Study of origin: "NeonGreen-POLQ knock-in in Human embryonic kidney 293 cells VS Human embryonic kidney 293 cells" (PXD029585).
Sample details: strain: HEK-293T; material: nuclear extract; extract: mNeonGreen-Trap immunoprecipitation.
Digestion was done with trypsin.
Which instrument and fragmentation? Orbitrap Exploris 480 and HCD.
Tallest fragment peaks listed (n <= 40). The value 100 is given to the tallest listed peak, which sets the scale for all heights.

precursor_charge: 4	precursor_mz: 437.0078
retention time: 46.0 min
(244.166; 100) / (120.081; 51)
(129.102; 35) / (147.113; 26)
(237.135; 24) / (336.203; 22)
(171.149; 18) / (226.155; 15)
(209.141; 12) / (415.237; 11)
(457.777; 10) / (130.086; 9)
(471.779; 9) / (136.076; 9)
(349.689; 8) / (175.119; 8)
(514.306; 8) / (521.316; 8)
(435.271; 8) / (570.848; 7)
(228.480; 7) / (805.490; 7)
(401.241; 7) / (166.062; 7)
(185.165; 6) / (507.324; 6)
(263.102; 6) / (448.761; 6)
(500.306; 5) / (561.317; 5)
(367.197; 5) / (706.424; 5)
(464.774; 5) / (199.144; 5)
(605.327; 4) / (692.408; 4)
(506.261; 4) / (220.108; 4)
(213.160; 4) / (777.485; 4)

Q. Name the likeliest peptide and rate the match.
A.
- VVHVVDKHILVFDPK, probability 0.99

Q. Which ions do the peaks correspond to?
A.
y1	147.11
y2	244.17
y4	506.26
y5	605.33
b2	199.14
b3	336.20
b4	435.27
b9++	514.31
b10++	570.85
y1-H2O	129.10
y1-NH3	130.09
y2-H2O	226.16
b8-H2O++	448.76
a2	171.15
LV-CO internal	185.17
VH-CO internal	209.14
LV internal	213.16
VH internal	237.14
FD internal	263.10
imm(F)	120.08